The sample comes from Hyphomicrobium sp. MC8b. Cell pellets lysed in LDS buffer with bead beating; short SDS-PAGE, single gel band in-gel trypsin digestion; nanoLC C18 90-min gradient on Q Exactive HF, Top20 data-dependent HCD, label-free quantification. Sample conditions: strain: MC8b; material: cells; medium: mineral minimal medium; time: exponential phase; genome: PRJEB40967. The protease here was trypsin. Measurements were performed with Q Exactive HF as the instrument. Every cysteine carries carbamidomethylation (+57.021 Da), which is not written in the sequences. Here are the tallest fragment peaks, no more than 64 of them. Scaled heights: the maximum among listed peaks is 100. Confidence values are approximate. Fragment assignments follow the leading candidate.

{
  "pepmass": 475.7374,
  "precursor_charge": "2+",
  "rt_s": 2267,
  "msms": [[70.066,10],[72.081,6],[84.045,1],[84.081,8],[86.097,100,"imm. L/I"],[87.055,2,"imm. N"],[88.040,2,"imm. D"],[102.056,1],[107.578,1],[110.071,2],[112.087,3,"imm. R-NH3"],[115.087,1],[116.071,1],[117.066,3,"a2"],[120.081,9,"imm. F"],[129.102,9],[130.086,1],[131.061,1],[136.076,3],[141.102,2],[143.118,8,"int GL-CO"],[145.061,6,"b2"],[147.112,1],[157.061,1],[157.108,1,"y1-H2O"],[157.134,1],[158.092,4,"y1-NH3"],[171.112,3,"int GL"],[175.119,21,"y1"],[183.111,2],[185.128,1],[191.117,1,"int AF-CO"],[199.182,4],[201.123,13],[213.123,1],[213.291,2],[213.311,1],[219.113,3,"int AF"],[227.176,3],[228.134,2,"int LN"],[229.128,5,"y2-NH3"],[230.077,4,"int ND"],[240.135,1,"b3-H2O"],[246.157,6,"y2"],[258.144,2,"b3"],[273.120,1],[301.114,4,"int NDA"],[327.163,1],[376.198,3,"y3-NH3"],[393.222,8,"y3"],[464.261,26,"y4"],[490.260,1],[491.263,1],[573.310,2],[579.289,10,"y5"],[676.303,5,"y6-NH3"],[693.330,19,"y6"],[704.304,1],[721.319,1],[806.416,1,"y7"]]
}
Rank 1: SGLNDAFAR 0.99
PTMs: none | Theoretical neutral mass: 949.4617 Da | Precursor mass error: -1.6 ppm | Bonds covered: 7 of 8 | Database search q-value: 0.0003 | Precursor neutral mass: 949.460 Da | Residues whose order the peaks leave open: S1-G2